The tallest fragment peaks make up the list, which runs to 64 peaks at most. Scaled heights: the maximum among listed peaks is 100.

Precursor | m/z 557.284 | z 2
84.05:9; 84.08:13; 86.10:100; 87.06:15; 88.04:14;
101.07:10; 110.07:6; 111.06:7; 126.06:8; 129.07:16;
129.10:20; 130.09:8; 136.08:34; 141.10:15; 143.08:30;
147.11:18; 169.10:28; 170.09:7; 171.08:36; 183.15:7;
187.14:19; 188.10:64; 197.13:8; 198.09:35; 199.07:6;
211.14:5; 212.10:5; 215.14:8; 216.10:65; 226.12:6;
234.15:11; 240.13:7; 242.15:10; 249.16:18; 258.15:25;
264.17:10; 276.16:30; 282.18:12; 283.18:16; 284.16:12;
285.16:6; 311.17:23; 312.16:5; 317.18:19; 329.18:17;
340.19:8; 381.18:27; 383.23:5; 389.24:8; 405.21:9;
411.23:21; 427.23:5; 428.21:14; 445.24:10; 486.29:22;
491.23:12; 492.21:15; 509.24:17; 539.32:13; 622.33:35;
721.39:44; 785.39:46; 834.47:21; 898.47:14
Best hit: NTLYLQM[Oxidation]SK
Confidence: near certain
Runners-up: none
Modified residues: oxidation on M7 | Calculated mass: 1112.5536 Da | Intensity explained: 64% | Cleavages seen: 7 of 8 | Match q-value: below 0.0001 | Measured neutral mass: 1112.553 Da | Order taken from the database: N1-T2
Identified fragments:
84.05  immonium Q-NH3
84.08  immonium K-NH3
86.10  immonium L/I
87.06  a1
101.07  immonium Q
129.10  y1-H2O
130.09  y1-NH3
136.08  immonium Y
147.11  y1
187.14  int. TL-CO
188.10  a2
197.13  int. TL-H2O
198.09  b2-H2O
199.07  b2-NH3
215.14  int. TL
216.10  b2
234.15  y2
242.15  int. LQ
311.17  b3-H2O
312.16  b3-NH3
317.18  y3-CH4SO
329.18  b3
381.18  y3
405.21  int. YLQ
445.24  y4-CH4SO
491.23  y4-H2O
492.21  y4-NH3
509.24  y4
622.33  y5
721.39  y6-CH4SO
785.39  y6
834.47  y7-CH4SO
898.47  y7

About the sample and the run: The digesting enzyme was trypsin. Measured on Q Exactive HF (HCD).